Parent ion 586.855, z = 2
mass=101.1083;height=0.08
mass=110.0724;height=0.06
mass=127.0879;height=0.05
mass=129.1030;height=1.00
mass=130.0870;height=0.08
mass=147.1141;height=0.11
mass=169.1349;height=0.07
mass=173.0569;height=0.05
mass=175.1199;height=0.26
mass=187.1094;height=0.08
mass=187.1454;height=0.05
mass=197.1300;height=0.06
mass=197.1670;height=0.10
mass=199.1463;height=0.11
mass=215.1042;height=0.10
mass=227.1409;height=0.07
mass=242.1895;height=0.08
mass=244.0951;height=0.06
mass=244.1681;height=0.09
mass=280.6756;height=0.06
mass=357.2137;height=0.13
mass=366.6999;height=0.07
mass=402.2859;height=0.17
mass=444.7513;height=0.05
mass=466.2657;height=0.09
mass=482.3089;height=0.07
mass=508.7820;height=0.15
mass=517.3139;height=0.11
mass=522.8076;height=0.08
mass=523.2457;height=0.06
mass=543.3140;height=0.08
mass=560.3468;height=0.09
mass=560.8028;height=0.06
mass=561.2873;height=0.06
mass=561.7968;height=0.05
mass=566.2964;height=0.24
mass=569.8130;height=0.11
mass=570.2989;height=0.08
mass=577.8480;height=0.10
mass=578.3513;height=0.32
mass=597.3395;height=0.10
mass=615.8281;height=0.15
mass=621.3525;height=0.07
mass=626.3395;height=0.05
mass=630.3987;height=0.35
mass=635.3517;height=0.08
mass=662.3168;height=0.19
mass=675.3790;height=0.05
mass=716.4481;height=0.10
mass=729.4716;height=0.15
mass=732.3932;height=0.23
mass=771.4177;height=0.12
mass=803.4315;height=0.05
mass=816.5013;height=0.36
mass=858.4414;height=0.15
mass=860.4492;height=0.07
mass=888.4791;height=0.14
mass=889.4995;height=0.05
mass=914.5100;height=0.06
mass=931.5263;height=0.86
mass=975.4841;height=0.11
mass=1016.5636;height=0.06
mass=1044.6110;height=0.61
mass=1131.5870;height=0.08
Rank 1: KLDSVIDVKR (confident)
Modified residues: none
Matched intensity: 46%
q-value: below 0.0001
Protein match: GTP pyrophosphokinase (C3Y92_03995, A0A4P6HI20)
Location: 710-719
Residues the ladder does not order: V8-K9
Peak identities:
mz,ion
101.1083,a1
175.1199,y1
187.1094,int SV
215.1042,int DV
242.1895,b2
357.2137,b3
402.2859,y3
466.2657,y8++
517.3139,y4
522.8076,y9++
543.3140,b5
577.8480,precursor-H2O++
578.3513,precursor-NH3++
630.3987,y5
729.4716,y6
771.4177,b7
816.5013,y7
914.5100,y8-NH3
931.5263,y8
1044.6110,y9

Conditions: Sample conditions: material: cells; genotype: wild type; treatment: electron donor: ethanol; dose: 20 mM; medium: sulfate basal medium with cobalt and vitamin B12; time: mid-exponential phase. Digest: trypsin. Setup: Orbitrap Exploris 480, HCD.